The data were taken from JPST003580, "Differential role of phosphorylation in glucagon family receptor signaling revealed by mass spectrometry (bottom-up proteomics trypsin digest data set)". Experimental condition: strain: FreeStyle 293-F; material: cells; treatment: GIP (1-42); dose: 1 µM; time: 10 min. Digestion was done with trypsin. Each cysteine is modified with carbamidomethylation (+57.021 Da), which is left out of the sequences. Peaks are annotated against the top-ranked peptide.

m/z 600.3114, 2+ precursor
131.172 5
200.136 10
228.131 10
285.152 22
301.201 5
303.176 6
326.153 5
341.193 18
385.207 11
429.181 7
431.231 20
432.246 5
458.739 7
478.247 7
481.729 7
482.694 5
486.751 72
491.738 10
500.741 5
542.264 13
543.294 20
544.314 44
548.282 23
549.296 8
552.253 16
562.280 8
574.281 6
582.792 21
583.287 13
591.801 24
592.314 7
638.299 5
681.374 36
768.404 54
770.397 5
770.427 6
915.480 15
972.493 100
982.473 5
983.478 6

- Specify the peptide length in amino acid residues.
  10 residues in total.

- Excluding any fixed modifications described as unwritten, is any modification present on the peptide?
  None to report.

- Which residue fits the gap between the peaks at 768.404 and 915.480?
  Taking the difference yields 147.076, in agreement with phenylalanine (F), residue mass 147.068.

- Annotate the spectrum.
  303.18 = y2 | 431.23 = y3 | 544.31 = y4 | 681.37 = y5 | 341.19 = y5^2 | 768.40 = y6 | 915.48 = y7 | 972.49 = y8 | 486.75 = y8^2 | 543.29 = y9^2 | 228.13 = b2 | 285.15 = b3 | 385.21 = b7^2 | 478.25 = y8-NH3^2 | 638.30 = b6-H2O | 200.14 = a2 | 591.80 = parent-NH3^2

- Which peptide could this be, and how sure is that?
  NIGFSHLQQR, probability 0.99

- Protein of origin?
  Fanconi anemia group D2 protein (FANCD2, Q9BXW9), residues 998 to 1007.

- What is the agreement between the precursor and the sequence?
  Theory gives m/z 600.3176; the error is then -10.4 ppm.

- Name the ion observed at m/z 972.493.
  The ion y8 accounts for m/z 972.493: the last 8 residues (GFSHLQQR), charge 1+.

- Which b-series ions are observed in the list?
  b2, b3 and b7.